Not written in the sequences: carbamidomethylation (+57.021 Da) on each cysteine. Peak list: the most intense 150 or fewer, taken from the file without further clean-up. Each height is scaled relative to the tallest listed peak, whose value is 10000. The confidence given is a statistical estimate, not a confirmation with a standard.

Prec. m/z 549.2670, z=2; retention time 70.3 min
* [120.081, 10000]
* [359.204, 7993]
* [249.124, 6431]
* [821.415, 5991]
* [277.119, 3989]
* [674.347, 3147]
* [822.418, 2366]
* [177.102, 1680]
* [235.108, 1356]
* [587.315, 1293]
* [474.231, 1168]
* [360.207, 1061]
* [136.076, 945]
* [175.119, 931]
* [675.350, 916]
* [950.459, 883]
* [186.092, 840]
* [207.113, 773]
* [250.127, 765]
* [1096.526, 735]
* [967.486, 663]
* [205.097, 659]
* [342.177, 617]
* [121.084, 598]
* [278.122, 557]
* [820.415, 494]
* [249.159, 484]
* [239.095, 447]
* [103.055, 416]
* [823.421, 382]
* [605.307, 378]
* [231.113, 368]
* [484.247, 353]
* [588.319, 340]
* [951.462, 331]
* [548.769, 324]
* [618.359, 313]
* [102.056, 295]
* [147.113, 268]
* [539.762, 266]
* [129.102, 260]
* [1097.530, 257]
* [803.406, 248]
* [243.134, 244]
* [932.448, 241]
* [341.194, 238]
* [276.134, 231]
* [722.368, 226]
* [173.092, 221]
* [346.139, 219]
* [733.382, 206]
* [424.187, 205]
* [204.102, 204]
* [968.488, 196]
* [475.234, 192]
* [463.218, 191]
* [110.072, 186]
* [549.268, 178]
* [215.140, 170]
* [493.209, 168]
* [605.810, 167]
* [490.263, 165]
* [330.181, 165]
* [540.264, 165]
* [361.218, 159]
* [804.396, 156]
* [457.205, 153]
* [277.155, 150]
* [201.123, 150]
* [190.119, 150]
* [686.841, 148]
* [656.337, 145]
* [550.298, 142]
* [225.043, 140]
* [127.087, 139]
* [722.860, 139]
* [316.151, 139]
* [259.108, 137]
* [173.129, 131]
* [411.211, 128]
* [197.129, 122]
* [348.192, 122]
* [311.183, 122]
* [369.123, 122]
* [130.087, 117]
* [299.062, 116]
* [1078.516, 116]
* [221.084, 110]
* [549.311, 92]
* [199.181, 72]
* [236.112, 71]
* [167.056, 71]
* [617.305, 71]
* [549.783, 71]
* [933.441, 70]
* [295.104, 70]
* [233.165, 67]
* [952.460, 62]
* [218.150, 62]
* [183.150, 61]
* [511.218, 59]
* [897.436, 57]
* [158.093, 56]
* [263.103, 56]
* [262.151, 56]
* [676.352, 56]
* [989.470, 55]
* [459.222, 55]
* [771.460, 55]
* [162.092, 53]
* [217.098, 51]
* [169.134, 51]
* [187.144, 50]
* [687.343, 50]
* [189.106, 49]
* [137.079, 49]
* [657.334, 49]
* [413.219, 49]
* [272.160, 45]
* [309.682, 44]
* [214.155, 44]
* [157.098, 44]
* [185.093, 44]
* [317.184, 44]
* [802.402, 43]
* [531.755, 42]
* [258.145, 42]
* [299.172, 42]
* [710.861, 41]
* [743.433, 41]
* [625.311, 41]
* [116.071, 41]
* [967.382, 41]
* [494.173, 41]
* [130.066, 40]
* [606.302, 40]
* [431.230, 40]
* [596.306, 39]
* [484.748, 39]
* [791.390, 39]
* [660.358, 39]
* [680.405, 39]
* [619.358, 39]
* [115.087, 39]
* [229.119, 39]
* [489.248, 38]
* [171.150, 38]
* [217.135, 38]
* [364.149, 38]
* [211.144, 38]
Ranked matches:
1. FEFSLDPSR - high
Modified residues: none; Elemental formula: C50H72N12O16; Precursor error: +0.5 ppm; Taxon: Homo sapiens; Order not shown by the fragments: none
Ion assignments: y1 = 175.119 | y2 = 262.151 | y3 = 359.204 | y4 = 474.231 | y5 = 587.315 | y6 = 674.347 | y7 = 821.415 | y7^2 = 411.211 | y8 = 950.459 | b2 = 277.119 | b3 = 424.187 | b4 = 511.218 | y1-NH3 = 158.093 | y3-H2O = 341.194 | y3-NH3 = 342.177 | y4-NH3 = 457.205 | y6-H2O = 656.337 | y7-H2O = 803.406 | y7-NH3 = 804.396 | y8-H2O = 932.448 | b2-H2O = 259.108 | b4-H2O = 493.209 | a2 = 249.124 | precursor^2 = 549.268 | precursor = 1097.530 | internal PS-CO = 157.098 | internal SL-CO = 173.129 | internal PS = 185.093 | internal SL = 201.123 | internal FS-CO = 207.113 | internal FS-H2O = 217.098 | internal LD = 229.119 | internal FS = 235.108 | internal SLD = 316.151 | internal FSL-H2O = 330.181 | internal EFS-H2O = 346.139 | internal FSL = 348.192 | internal EFS = 364.149 | internal FSLD = 463.218 | imm. E = 102.056 | imm. F = 120.081 | imm. F M+1 = 121.084 | internal FS M+1 = 236.112 | a2 M+1 = 250.127 | b2 M+1 = 278.122 | y3 M+1 = 360.207 | y4 M+1 = 475.234 | y5 M+1 = 588.319 | y6 M+1 = 675.350 | y6 M+2 = 676.352 | y7 M+1 = 822.418 | y7 M+2 = 823.421 | y8 M+1 = 951.462 | y8 M+2 = 952.460

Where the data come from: The sample was sourced from Homo sapiens. Peptides were produced with trypsin as the protease. Ions fragmented via HCD.